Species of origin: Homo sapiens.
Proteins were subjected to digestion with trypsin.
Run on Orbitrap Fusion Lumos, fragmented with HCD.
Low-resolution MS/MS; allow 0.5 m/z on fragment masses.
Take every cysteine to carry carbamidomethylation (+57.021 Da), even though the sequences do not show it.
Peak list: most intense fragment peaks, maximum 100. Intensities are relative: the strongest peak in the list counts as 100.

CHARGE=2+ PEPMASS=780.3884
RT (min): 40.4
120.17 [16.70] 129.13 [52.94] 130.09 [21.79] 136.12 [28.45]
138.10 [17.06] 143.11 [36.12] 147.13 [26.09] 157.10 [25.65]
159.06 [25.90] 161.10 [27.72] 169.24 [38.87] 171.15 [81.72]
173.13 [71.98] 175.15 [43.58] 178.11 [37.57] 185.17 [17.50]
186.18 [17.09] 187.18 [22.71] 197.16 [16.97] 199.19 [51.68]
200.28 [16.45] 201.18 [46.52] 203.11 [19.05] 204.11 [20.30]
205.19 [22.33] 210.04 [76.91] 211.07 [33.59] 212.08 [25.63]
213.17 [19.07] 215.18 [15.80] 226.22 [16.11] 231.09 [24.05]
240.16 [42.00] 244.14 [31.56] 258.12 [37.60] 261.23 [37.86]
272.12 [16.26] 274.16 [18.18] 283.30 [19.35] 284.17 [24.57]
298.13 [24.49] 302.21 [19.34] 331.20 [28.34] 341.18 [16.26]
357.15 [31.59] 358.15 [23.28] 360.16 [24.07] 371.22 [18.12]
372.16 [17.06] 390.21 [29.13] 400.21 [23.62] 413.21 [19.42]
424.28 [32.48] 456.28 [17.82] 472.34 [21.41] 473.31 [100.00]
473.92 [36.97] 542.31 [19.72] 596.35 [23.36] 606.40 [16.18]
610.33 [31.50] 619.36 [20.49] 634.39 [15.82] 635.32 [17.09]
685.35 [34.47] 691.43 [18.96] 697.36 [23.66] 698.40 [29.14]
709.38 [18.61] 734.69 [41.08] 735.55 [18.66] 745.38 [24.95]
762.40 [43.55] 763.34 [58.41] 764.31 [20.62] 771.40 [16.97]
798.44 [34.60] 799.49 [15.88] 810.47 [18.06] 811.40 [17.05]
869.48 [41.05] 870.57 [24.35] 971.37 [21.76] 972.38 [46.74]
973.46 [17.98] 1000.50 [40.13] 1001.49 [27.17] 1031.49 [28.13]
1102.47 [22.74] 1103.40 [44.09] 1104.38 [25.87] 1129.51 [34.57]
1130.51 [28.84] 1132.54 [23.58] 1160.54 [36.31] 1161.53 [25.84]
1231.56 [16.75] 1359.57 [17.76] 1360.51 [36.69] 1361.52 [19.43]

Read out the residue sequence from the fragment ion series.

Precursor (2+) at m/z 780.3884: neutral mass 1558.762 Da.

y ladder (C-terminus first), start = water + proton (19.018):
y2 161.10: +142.08 = a mass that would fit A + A
y? 400.21: +239.11 = a gap of unknown composition
y? 685.35: +285.14 = a gap consistent with E + R, or V + W
y? 798.44: +113.09 = L/I
y? 869.48: +71.04 = A
y? 1000.50: +131.02 = M
y? 1129.51: +129.01 = E
y? 1359.57: +230.06 = a gap consistent with D + D, or E + T, or M + V
How far from the last y ion to MH+? 200.20 = a gap consistent with A + E, or L/I + S, or T + V

b fragments, read from the N-terminus, starting with one proton (1.007):
b2 201.18: +200.17 = a gap consistent with A + E, or L/I + S, or T + V
b3 302.21: +101.03 = T
b? 762.40: +460.19 = a gap of unknown composition
b? 1031.49: +269.09 = a gap consistent with L/I + R
b? 1160.54: +129.05 = E

The complement of y 1129.51 lies 129.06 from b 302.21: E
The complement of y 685.35 lies 156.06 from b 1031.49: R

Together the steps give [200.17]TEEMALRE[239.11][142.08], with each open stretch written as its mass. Any L could be I.

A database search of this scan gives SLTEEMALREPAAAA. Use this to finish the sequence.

- SL: calculated 200.116, observed 200.17
- PAA: calculated 239.127, observed 239.11
- AA: calculated 142.074, observed 142.08
Peptide mass: 1558.766 Da (calculated).

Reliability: almost certain, 99%
Assigned peaks: y2-H2O at 143.11, y2 at 161.10, a2 at 173.13, b2 at 201.18, a3 at 274.16, b3-H2O at 284.17, b3 at 302.21, y5 at 400.21, b4-H2O at 413.21, b5-H2O at 542.31, y7 at 685.35, b7 at 762.40, parent-H2O^2+ at 771.40, y8 at 798.44, y8 M+1 at 799.49, y9 at 869.48, y9 M+1 at 870.57, y10 at 1000.50, y10 M+1 at 1001.49, b9 at 1031.49, y11 at 1129.51, y11 M+1 at 1130.51, a10 at 1132.54, b10 at 1160.54, b10 M+1 at 1161.53, y13 at 1359.57